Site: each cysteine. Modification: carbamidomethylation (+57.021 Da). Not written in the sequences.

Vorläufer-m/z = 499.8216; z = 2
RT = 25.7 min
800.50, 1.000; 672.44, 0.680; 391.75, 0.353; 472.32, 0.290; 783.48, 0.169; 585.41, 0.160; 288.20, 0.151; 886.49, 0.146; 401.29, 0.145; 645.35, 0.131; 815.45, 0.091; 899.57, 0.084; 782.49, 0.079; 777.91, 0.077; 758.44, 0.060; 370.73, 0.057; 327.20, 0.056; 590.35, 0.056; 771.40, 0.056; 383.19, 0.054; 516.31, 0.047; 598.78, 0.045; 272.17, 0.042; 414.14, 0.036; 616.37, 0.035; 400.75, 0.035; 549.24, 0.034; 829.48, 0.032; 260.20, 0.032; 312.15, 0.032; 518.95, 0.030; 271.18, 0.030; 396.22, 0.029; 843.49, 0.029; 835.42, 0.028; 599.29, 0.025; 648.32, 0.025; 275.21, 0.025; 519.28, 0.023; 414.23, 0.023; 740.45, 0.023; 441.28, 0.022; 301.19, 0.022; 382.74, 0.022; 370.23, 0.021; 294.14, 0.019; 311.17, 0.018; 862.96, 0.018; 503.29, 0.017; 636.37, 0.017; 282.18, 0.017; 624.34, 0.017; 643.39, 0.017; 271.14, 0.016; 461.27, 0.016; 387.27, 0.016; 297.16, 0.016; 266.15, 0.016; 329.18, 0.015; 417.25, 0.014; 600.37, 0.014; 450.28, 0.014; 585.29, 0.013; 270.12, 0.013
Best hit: VVQSLAILR - 99%
Mods: none
Calculated mass: 997.6284 Da
Explained intensity: 68%
Cleavages seen: 7 of 8
Protein match: Glutathione S-transferase (MXAN_3623, Q1D6B3)
Location: 77-85
Organism: Myxococcus xanthus
Observed mass: 997.629 Da
Assignments:
800.50 y7
672.44 y6
391.75 y7-18^2+
472.32 y4
783.48 y7-17
585.41 y5
288.20 y2
401.29 y3
899.57 y8
782.49 y7-18
327.20 b3
400.75 y7^2+
271.18 y2-17
396.22 b4-18
414.23 b4
441.28 y8-18^2+
311.17 int(QSL-18)
329.18 int(QSL)
450.28 y8^2+

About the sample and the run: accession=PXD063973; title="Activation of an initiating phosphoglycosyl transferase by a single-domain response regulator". The specimen is from Myxococcus xanthus DK 1622. The digestion used trypsin. Recorded with HCD fragmentation (instrument: Orbitrap Exploris 480).